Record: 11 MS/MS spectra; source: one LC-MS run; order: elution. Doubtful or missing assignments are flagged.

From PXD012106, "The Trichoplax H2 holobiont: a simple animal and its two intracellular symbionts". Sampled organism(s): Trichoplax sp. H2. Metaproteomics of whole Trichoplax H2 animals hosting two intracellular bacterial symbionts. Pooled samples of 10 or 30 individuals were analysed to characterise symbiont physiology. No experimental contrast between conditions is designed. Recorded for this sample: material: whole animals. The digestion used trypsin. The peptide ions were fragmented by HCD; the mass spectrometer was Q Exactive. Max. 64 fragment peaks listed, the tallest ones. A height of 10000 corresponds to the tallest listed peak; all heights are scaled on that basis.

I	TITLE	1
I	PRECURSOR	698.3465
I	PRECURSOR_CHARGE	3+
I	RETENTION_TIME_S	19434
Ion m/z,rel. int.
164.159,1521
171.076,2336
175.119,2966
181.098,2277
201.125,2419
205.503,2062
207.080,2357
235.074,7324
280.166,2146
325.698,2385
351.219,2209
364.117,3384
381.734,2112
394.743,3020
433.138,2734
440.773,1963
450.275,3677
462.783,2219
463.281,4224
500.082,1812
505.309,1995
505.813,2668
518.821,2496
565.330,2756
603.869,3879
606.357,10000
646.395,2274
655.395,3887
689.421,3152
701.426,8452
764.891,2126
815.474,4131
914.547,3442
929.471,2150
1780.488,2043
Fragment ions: b2-CH4SO = 171.076, y1 = 175.119, SL internal = 201.125, a2 = 207.080, b2 = 235.074, y6(2+) = 351.219, b3 = 364.117, b4-H2O = 433.138, y11(2+) = 606.357, y6 = 701.426, y14(2+) = 764.891, y7 = 815.474, y8 = 914.547, y17(2+) = 929.471
Sequence: M[+15.9949]SESLDSDPTVVNPTKVTR picked at isotope +1 - high, 90%

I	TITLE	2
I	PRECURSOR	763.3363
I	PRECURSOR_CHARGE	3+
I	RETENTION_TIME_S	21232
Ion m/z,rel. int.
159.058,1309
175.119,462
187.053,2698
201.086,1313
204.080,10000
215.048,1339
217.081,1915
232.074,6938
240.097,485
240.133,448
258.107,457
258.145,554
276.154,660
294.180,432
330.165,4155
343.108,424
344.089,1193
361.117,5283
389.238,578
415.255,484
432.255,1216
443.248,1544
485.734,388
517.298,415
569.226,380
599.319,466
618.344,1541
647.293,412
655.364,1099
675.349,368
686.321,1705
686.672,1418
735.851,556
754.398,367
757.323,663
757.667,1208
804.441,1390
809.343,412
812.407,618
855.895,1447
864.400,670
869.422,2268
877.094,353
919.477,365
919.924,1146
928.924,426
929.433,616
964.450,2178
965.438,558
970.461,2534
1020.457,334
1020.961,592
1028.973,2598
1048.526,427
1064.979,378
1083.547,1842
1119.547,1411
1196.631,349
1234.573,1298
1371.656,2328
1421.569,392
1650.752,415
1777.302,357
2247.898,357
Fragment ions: AE internal = 201.086, a2 = 204.080, b2 = 232.074, EQ-H2O internal = 240.097, EQ internal = 258.107, y2-H2O = 258.145, y2 = 276.154, b3-H2O = 343.108, b3 = 361.117, y3 = 389.238, y4 = 517.298, y5 = 618.344, y12(2+) = 686.321, y13(2+) = 735.851, precursor-H2O(3+) = 757.323, precursor-NH3(3+) = 757.667, y7 = 804.441, y15-NH3(2+) = 855.895, y15(2+) = 864.400, y8 = 919.477, y16-H2O(2+) = 919.924, y16(2+) = 928.924, y16(2+) 13C = 929.433, y17(2+) = 964.450, y18-NH3(2+) = 1020.457, y18-NH3(2+) 13C = 1020.961, y18(2+) = 1028.973, y9 = 1048.526, y10 = 1119.547, y11 = 1234.573, y12 = 1371.656
Sequence: C[+57.0215]AEAEQEVHDAEDSVTQLEK - moderate, 75%

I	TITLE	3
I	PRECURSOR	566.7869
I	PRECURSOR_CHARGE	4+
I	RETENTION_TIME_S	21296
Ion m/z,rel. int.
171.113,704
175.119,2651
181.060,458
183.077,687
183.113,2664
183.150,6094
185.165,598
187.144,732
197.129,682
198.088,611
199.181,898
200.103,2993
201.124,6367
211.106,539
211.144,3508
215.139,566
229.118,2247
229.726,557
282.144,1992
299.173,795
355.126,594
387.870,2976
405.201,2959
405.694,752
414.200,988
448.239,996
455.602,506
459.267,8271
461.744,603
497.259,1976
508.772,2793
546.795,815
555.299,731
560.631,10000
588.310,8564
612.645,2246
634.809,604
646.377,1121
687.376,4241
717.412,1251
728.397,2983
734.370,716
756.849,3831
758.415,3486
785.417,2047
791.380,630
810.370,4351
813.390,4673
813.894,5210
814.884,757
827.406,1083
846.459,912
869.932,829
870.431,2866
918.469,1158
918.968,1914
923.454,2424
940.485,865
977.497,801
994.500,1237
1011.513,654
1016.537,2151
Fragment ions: y1 = 175.119, a2 = 201.124, b2-H2O = 211.106, b2 = 229.118, b3-H2O = 282.144, VAQ internal = 299.173, y9(2+) = 508.772, y16(3+) = 612.645, y11(2+) = 634.809, y6 = 734.370, y13(2+) = 756.849, y14(2+) = 813.390, y14(2+) 13C = 813.894, y15(2+) = 869.932, y15(2+) 13C = 870.431, y16(2+) = 918.469, y16(2+) 13C = 918.968, b9-H2O = 977.497, y9 = 1016.537
Sequence: EVAQPLIDEDHPGKETVTER picked at isotope +1 - very high, 99%

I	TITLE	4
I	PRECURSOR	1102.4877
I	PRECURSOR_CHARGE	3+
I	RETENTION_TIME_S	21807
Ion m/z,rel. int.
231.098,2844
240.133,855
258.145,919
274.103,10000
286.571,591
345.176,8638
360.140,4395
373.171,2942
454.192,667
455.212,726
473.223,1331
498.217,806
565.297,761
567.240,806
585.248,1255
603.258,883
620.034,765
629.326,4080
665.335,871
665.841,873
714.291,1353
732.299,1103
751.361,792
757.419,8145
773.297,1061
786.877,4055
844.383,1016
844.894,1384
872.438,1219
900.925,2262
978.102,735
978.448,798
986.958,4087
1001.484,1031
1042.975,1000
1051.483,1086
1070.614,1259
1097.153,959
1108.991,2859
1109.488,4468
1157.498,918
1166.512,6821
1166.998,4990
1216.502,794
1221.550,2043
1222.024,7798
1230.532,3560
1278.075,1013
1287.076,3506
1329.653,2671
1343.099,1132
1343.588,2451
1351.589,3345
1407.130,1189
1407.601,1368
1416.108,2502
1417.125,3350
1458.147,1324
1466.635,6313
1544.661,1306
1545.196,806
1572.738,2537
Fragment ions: TE internal = 231.098, KE-H2O internal = 240.133, KE internal = 258.145, b3 = 274.103, a4 = 345.176, TEE internal = 360.140, b4 = 373.171, TEEL internal = 473.223, y9(2+) = 565.297, b6-H2O = 585.248, b6 = 603.258, y5 = 629.326, y11(2+) = 665.335, y11(2+) 13C = 665.841, b7-H2O = 714.291, b7 = 732.299, y13(2+) = 751.361, y6 = 757.419, y14(2+) = 786.877, y15(2+) = 844.383, y7 = 872.438, y16(2+) = 900.925, y18-NH3(2+) = 978.448, y18(2+) = 986.958, y8 = 1001.484, y19-NH3(2+) = 1042.975, y19(2+) = 1051.483, y20(2+) = 1108.991, y20(2+) 13C = 1109.488, y21-H2O(2+) = 1157.498, y21(2+) = 1166.512, y22-H2O(2+) = 1221.550, y22-NH3(2+) = 1222.024, y22(2+) = 1230.532, y23-H2O(2+) = 1278.075, y23(2+) = 1287.076, y11 = 1329.653, y24-NH3(2+) = 1343.099, y24(2+) = 1351.589, y25-H2O(2+) = 1407.130, y25-NH3(2+) = 1407.601, y25(2+) = 1416.108, y26-NH3(2+) = 1458.147, y26(2+) = 1466.635, y28(2+) = 1544.661, y14 = 1572.738
Sequence: SEGVTEELQDDEGDIDAGDEAKEDKPRDEL picked at isotope +1 - very high, 99%

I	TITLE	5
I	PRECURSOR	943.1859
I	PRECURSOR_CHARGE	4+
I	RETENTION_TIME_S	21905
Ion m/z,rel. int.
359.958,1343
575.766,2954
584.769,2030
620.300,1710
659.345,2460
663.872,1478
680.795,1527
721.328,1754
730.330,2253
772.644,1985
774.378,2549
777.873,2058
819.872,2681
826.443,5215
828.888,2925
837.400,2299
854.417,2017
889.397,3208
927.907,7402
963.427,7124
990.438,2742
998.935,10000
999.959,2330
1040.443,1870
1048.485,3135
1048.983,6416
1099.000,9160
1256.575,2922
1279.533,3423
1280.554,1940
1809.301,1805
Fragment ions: b12-H2O(2+) = 584.769, b13-H2O(2+) = 620.300, y5 = 659.345, b15-H2O(2+) = 721.328, b15(2+) = 730.330, y6 = 774.378, b16-H2O(2+) = 777.873, b17(2+) = 837.400, b8 = 854.417, y7 = 889.397, y16(2+) = 927.907, y17(2+) = 963.427, y8 = 990.438, y18(2+) = 998.935, y19(2+) = 1048.485, y19(2+) 13C = 1048.983, y20(2+) = 1099.000, y23(2+) = 1256.575, y11 = 1279.533
Sequence: VLTAAHC[+57.0215]TSGTSASDITVAAGQFDKSSDTDDNEQIR picked at isotope +1 - high, 90%

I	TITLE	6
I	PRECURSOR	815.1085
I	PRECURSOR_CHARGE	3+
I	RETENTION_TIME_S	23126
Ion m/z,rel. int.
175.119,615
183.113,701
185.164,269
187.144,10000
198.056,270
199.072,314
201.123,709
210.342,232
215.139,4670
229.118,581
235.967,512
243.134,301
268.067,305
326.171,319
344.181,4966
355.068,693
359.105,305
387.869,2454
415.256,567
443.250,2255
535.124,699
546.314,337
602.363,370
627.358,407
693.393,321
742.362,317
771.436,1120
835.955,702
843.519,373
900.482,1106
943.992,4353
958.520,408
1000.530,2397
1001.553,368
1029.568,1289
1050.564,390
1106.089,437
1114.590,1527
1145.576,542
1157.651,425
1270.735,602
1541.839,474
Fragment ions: y1 = 175.119, IS-H2O internal = 183.113, a2 = 187.144, IS internal = 201.123, b2 = 215.139, EV internal = 229.118, IE internal = 243.134, b3-H2O = 326.171, b3 = 344.181, a4 = 415.256, b4 = 443.250, y5 = 602.363, y11-NH3(2+) = 627.358, y12(2+) = 693.393, y14(2+) = 771.436, y15(2+) = 835.955, y16(2+) = 900.482, y17(2+) = 943.992, y8 = 958.520, y18(2+) = 1000.530, y9 = 1029.568, y20-NH3(2+) = 1106.089, y20(2+) = 1114.590, y10 = 1157.651, y11 = 1270.735
Sequence: TIEVISEEGVDLKADQITNIVR picked at isotope +1 - very high, 99%

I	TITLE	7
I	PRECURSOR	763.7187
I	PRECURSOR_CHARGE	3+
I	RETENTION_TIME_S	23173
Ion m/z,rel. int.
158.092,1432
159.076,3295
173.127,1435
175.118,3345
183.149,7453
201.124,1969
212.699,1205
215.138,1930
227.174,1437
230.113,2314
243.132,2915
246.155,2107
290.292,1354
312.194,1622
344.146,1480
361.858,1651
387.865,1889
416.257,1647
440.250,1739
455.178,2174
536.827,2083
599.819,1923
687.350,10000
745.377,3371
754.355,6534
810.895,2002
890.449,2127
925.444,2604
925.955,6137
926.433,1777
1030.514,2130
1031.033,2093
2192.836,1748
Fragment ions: y1-NH3 = 158.092, b2 = 159.076, y1 = 175.118, b3 = 230.113, y2 = 246.155, y4 = 416.257, b5 = 440.250, y18(3+) = 687.350, y13(2+) = 754.355, y14(2+) = 810.895, y16(2+) = 925.444, y18(2+) = 1030.514
Sequence: SAAPLTQLSEDEQM[+15.9949]LKDAVAR - high, 90%

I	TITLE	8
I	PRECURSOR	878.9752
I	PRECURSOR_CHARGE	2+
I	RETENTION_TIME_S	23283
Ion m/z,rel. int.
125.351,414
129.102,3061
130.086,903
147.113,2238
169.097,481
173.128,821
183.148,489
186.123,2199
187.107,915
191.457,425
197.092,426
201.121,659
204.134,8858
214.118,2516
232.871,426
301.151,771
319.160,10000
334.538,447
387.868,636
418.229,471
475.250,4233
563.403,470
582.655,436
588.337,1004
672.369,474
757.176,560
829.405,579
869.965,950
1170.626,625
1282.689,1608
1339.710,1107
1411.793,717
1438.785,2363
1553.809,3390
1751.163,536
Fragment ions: y1-H2O = 129.102, y1-NH3 = 130.086, y1 = 147.113, a2 = 173.128, y2-H2O = 186.123, y2-NH3 = 187.107, b2 = 201.121, y2 = 204.134, y3-H2O = 301.151, y3 = 319.160, y4 = 418.229, y5 = 475.250, y6 = 588.337, precursor-H2O(2+) = 869.965, b11 = 1282.689, b12 = 1339.710, b13 = 1438.785, b14 = 1553.809
Sequence: SLVDELRQEVIGVN[+0.9840]GK - high, 90%

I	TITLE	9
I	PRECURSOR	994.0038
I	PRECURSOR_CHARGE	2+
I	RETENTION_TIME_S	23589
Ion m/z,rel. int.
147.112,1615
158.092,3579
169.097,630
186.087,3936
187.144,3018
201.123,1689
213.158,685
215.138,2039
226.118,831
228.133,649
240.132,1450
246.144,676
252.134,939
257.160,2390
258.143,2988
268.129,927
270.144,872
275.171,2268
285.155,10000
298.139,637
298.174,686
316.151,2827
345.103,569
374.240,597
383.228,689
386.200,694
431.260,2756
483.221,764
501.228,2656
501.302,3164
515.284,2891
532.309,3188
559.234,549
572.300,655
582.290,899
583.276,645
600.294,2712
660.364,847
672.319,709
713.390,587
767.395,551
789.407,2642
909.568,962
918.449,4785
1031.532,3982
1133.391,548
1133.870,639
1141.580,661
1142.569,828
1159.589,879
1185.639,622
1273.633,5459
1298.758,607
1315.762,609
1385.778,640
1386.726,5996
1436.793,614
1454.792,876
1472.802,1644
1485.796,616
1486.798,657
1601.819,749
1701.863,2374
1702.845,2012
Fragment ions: y1 = 147.112, a2 = 158.092, b2 = 186.087, VT internal = 201.123, VL internal = 213.158, LN internal = 228.133, a3 = 257.160, y2-NH3 = 258.143, b3-NH3 = 268.129, y2 = 275.171, b3 = 285.155, VTD-H2O internal = 298.139, VTD internal = 316.151, y3 = 374.240, b4 = 386.200, y4 = 431.260, b5-H2O = 483.221, b5 = 501.228, y5-NH3 = 515.284, y5 = 532.309, a6 = 572.300, b6-H2O = 582.290, b6-NH3 = 583.276, b6 = 600.294, y6 = 660.364, y7 = 789.407, y8 = 918.449, y9 = 1031.532, y10-H2O = 1141.580, y10-NH3 = 1142.569, y10 = 1159.589, y11 = 1273.633, y12 = 1386.726, y13 = 1485.796, y13 13C = 1486.798, y15 = 1701.863
Sequence: NAVTDVLNQIEEQTGVQK picked at isotope +1 - high, 90%

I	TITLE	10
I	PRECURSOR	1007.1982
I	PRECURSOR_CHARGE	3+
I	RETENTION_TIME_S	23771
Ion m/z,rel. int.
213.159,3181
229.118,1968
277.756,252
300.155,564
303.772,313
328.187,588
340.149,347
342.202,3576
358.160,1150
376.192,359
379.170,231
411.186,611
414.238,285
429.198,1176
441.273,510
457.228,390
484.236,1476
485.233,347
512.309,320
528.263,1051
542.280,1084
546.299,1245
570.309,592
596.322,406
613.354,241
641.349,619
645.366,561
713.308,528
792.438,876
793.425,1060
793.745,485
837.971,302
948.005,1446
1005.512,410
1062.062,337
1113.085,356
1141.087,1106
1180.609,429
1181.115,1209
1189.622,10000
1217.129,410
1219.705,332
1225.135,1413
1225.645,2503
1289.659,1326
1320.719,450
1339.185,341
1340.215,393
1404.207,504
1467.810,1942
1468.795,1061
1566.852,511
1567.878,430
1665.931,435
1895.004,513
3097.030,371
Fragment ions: b2 = 213.159, VE internal = 229.118, VEA internal = 300.155, VEV internal = 328.187, EVE-H2O internal = 340.149, b3 = 342.202, EVE internal = 358.160, y3 = 376.192, EVEA internal = 429.198, b4 = 441.273, VEVE internal = 457.228, PGTLD internal = 484.236, y5 = 546.299, b5 = 570.309, a6 = 613.354, b6 = 641.349, y6 = 645.366, y7 = 792.438, y18(2+) = 948.005, y19(2+) = 1005.512, y20(2+) = 1062.062, y22(2+) = 1141.087, y23-H2O(2+) = 1180.609, y23-NH3(2+) = 1181.115, y23(2+) = 1189.622, y24(2+) = 1225.135, y24(2+) 13C = 1225.645, y25(2+) = 1289.659, y12 = 1320.719, y26(2+) = 1339.185, y13 = 1467.810, y14 = 1566.852, y15 = 1665.931, y18 = 1895.004
Sequence: IVEVEAPGTLDGGDVVFTGKEIFVGISNR picked at isotope +1 - very high, 99%

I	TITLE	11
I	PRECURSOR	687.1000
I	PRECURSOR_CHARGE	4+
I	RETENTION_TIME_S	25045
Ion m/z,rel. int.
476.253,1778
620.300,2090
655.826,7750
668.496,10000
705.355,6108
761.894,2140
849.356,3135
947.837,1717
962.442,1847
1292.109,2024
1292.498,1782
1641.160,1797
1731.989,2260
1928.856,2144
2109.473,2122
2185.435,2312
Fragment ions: y5 = 476.253, b11(2+) = 620.300, b12(2+) = 655.826, b13(2+) = 705.355, b14(2+) = 761.894, y8 = 849.356, y9 = 962.442
Sequence: AHMLKTEDIAEAVIFLIEDESNAGK picked at isotope +1 - high, 90%